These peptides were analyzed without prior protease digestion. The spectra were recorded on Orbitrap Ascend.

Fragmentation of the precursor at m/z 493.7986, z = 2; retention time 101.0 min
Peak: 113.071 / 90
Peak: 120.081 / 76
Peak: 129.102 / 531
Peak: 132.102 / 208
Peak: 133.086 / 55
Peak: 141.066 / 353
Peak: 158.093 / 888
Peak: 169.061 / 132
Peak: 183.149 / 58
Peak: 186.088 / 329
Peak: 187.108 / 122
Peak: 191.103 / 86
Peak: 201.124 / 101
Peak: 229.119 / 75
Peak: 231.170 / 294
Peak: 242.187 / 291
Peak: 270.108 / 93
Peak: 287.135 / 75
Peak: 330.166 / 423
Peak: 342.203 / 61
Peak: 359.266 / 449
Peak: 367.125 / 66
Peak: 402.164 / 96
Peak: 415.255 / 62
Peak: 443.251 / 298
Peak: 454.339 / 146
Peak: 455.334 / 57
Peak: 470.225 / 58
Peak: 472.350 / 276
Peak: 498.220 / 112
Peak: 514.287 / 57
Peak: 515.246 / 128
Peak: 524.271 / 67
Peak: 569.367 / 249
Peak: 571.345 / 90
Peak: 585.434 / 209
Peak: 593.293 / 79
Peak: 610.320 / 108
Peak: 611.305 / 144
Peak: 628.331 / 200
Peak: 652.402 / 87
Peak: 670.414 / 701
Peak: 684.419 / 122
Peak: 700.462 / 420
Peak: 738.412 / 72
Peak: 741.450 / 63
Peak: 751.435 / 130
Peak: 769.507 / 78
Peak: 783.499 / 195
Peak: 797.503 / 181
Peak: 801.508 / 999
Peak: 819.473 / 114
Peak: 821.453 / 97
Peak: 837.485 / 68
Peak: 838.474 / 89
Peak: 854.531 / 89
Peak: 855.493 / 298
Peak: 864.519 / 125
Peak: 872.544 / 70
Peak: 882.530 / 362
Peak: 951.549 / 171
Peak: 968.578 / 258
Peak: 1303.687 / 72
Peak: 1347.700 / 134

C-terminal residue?
Leucine or isoleucine (L/I).

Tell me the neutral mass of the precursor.
985.583 Da, calculated as (m/z − 1.00728) × 2.

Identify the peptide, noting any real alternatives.
NATDLLKVL, 99%

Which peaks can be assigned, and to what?
y1	132.102
y2	231.170
y3	359.266
y4	472.350
y5	585.434
y6	700.462
y7	801.508
y8	872.544
b2	186.088
b3	287.135
b4	402.164
b5	515.246
b6	628.331
b8	855.493
y4-H2O	454.339
y7-H2O	783.499
y8-H2O	854.531
b2-NH3	169.061
b3-NH3	270.108
b5-NH3	498.220
b6-H2O	610.320
b6-NH3	611.305
b7-H2O	738.412
b8-H2O	837.485
b8-NH3	838.474
a2	158.093
int. DL-CO	201.124
int. DL	229.119
int. LK	242.187
int. TDL	330.166
int. DLL	342.203
int. TDLL	443.251

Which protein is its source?
SH3 and multiple ankyrin repeat domains protein 3 (SHANK3, Q9BYB0), residues 236 to 244.

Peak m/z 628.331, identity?
m/z 628.331 is labelled b6, which refers to the first 6 residues (NATDLL), charge 1+.